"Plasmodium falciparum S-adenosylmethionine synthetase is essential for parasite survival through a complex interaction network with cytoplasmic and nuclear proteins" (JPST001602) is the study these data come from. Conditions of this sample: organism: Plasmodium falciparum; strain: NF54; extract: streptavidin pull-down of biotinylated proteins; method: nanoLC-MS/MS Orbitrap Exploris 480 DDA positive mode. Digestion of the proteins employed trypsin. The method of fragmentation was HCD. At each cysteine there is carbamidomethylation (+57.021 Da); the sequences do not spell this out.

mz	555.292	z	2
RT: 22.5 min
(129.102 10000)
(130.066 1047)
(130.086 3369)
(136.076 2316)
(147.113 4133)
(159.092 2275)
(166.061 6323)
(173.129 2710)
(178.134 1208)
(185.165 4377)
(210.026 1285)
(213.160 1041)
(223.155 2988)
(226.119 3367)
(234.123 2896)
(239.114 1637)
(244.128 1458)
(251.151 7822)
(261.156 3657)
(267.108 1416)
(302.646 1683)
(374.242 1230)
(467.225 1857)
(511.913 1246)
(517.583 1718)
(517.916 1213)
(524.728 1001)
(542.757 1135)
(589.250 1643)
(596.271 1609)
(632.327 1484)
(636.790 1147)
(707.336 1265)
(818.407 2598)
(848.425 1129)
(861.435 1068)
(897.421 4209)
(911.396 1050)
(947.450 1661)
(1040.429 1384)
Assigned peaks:
- y1-H2O, 129.102
- y1-NH3, 130.086
- imm. Y, 136.076
- y1, 147.113
- a2, 185.165
- b2, 213.160
- y7, 897.421
Top candidate: LVSYIEEEK - 90%
Molecular formula: C50H80N10O18
Monoisotopic mass: 1108.5652 Da
Share of listed intensity explained: 30%
Cleavages seen: 2 of 8
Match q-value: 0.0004
Measured neutral mass: 1108.569 Da
Residues the ladder does not order: L1-V2, S3-E8
Probably mixed in: IHTVEHEWEELNK, charge 3, m/z 555.28; its peaks: b2 251.151, y2 261.156, y3 374.242, y5 632.327, y6 818.407, y7 947.450